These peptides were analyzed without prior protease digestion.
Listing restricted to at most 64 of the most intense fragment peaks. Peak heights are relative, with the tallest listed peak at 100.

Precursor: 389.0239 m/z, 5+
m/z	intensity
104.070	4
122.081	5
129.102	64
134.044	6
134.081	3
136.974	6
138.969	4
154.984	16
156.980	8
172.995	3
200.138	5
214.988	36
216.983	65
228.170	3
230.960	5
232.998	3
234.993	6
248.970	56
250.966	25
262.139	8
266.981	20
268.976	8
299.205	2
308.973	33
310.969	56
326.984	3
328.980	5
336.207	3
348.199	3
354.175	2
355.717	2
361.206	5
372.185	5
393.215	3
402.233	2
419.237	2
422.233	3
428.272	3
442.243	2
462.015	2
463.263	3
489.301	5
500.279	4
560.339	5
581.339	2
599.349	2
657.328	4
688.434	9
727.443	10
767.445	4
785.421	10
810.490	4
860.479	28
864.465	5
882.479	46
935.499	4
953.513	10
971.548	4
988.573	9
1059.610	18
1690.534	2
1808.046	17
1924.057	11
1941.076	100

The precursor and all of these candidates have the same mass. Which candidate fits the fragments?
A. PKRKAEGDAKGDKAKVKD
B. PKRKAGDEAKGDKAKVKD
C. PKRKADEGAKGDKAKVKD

A, PKRKAEGDAKGDKAKVKD.

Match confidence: 0.95
Annotated peaks: y1 +D = 134.044, y2 +K = 262.139, y3 +V = 361.206, y4 +K = 489.301, y5 +A = 560.339, y6 +K = 688.434, y7++ +D = 402.233, y8 +G = 860.479, y9 +K = 988.573, y10 +A = 1059.610, b6++ = 355.717, b7 +G = 767.445, b8 +D = 882.479, b9 +A = 953.513, b17 = 1808.046, y6-NH3++ = 336.207, y8-NH3++ = 422.233, y9-NH3 = 971.548, b8-H2O = 864.465, b9-H2O = 935.499, parent = 1941.076, internal AKV = 299.205, internal GDAK = 372.185